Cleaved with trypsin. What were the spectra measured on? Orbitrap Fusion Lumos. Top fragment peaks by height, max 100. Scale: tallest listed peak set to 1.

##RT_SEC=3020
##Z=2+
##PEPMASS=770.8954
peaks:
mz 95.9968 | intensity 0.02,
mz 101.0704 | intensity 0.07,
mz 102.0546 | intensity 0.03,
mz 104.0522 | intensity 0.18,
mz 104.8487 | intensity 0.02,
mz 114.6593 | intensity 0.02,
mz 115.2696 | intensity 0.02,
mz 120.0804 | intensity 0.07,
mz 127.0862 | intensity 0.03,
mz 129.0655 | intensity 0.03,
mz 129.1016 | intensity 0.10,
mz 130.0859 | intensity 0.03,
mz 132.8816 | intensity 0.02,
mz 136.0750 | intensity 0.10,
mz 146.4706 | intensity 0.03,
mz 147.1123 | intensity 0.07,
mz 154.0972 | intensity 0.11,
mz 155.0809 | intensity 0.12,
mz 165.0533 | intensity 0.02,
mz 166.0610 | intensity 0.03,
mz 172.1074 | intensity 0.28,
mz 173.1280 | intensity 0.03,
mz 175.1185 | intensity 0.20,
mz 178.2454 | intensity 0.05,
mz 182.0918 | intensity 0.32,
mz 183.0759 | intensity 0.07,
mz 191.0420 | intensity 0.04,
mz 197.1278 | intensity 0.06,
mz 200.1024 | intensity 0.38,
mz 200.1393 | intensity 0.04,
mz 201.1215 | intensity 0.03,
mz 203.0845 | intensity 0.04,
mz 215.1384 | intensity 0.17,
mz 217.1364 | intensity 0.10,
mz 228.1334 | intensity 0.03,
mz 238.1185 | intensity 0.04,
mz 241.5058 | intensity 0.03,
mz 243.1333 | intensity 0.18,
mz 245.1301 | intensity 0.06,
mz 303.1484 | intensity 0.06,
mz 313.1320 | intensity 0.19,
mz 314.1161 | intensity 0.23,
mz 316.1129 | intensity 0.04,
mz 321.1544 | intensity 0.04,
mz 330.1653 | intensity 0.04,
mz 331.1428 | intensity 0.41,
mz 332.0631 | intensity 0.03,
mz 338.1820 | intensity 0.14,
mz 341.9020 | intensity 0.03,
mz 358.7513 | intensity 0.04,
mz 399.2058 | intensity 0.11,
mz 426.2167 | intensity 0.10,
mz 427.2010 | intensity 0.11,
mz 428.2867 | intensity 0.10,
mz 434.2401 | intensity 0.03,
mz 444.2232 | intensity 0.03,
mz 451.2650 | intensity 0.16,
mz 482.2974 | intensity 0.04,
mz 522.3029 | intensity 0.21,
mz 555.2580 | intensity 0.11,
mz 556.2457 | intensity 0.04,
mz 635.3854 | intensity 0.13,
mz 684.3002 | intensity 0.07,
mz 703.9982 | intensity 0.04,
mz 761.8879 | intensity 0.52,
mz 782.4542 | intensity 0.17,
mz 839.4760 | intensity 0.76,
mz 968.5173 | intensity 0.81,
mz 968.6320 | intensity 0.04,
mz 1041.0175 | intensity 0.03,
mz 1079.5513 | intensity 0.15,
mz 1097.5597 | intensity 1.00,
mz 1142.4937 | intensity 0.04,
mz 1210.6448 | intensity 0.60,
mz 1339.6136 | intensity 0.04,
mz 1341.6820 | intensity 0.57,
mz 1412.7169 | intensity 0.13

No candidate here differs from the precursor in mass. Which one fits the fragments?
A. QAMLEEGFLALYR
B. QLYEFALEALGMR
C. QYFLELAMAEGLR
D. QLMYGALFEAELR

Best fit: A

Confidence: very strong, 99%
Peak labels: a1 = 101.0704, immonium E = 102.0546, immonium M = 104.0522, immonium F = 120.0804, immonium Y = 136.0750, a2 = 172.1074, y1 = 175.1185, b2-H2O = 182.0918, b2-NH3 = 183.0759, b2 = 200.1024, internal AM = 203.0845, internal LE-CO = 215.1384, internal ML-CO = 217.1364, internal LE = 243.1333, internal ML = 245.1301, a3 = 303.1484, b3-H2O = 313.1320, b3-NH3 = 314.1161, internal EEG = 316.1129, y2-NH3 = 321.1544, b3 = 331.1428, y2 = 338.1820, b4-H2O = 426.2167, b4-NH3 = 427.2010, y3-NH3 = 434.2401, b4 = 444.2232, y3 = 451.2650, y4 = 522.3029, b5-H2O = 555.2580, b5-NH3 = 556.2457, y5 = 635.3854, b6-H2O = 684.3002, precursor-H2O 2+ = 761.8879, y6 = 782.4542, y7 = 839.4760, y8 = 968.5173, y9-H2O = 1079.5513, y9 = 1097.5597, y10 = 1210.6448, y11 = 1341.6820, y12 = 1412.7169